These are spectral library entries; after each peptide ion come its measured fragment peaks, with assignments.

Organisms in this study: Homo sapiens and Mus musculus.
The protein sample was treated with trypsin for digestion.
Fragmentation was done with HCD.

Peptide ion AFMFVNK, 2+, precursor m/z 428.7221
- 110.071 | 8
- 120.081 | 100 "imm F"
- 129.102 | 19 "y1-H2O"
- 130.086 | 5 "y1-NH3"
- 136.076 | 4
- 141.102 | 4
- 143.118 | 6
- 147.113 | 12 "y1"
- 155.081 | 4
- 157.134 | 4
- 175.119 | 10
- 185.165 | 12
- 187.108 | 3
- 187.143 | 3
- 189.123 | 13
- 191.118 | 91 "a2"
- 201.124 | 3
- 203.118 | 6
- 207.117 | 5
- 209.092 | 3
- 212.103 | 5
- 213.160 | 3
- 217.119 | 8
- 219.113 | 25 "b2"
- 219.148 | 3 "internal-FV-CO"
- 226.118 | 8
- 228.134 | 4
- 229.118 | 3
- 243.145 | 4 "y2-H2O"
- 244.128 | 8 "y2-NH3"
- 247.145 | 3 "internal-FV"
- 251.121 | 21 "internal-FM-CO"
- 256.651 | 4
- 261.156 | 36 "y2"
- 276.166 | 8
- 279.116 | 23 "internal-FM"
- 297.193 | 4
- 314.163 | 6
- 317.838 | 2
- 343.156 | 4
- 359.189 | 3
- 360.225 | 17 "y3"
- 361.185 | 2 "internal-FVN"
- 370.704 | 3
- 378.183 | 4 "internal-MFV"
- 413.226 | 15
- 416.259 | 2
- 426.183 | 3 "internal-FMF"
- 440.214 | 3
- 476.253 | 5
- 507.292 | 28 "y4"
- 512.294 | 15
- 531.288 | 3
- 610.301 | 3
- 627.321 | 35
- 629.317 | 3
- 631.375 | 3
- 638.332 | 42 "y5"
- 644.372 | 13
- 740.405 | 3
- 743.437 | 3
- 785.386 | 4
- 797.424 | 4
- 854.446 | 11
Assignment confidence: 99%

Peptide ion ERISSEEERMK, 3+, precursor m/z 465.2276
- 110.071 | 26
- 129.102 | 100 "y1-H2O"
- 129.114 | 6 "imm R"
- 130.086 | 23 "y1-NH3"
- 136.075 | 7
- 147.113 | 26 "y1"
- 169.133 | 38
- 175.119 | 17
- 183.113 | 22
- 186.124 | 6
- 187.072 | 6
- 197.165 | 9
- 199.180 | 50
- 201.123 | 23
- 204.133 | 42
- 217.137 | 36
- 227.175 | 19
- 267.117 | 9
- 282.151 | 6 "y4^2"
- 315.167 | 15
- 331.207 | 12
- 332.195 | 11
- 333.174 | 6
- 337.667 | 9 "y5-H2O^2"
- 339.167 | 10
- 339.708 | 7
- 342.195 | 15
- 342.677 | 18
- 356.193 | 9
- 399.235 | 7 "b3"
- 408.194 | 20
- 445.273 | 7
- 446.269 | 6
- 455.739 | 6
- 456.763 | 26
- 459.222 | 9 "p-H2O^3"
- 468.259 | 20 "b4-H2O"
- 485.235 | 7
- 486.268 | 11 "b4"
- 501.232 | 10
- 518.254 | 6
- 555.295 | 10 "b5-H2O"
- 558.768 | 15 "b9^2"
- 563.294 | 13 "y4"
- 573.306 | 20 "b5"
- 597.303 | 7
- 633.289 | 18
- 634.303 | 11
- 671.340 | 12
- 674.336 | 12 "y5-H2O"
- 684.344 | 85
- 688.365 | 22
- 689.357 | 10
- 692.339 | 18 "y5"
- 701.385 | 13
- 702.348 | 11 "b6"
- 704.320 | 100
- 726.410 | 6
- 797.365 | 8
- 801.452 | 37
- 815.379 | 20
- 817.401 | 45
- 821.378 | 6 "y6"
- 831.386 | 7 "b7"
Assignment confidence: 99%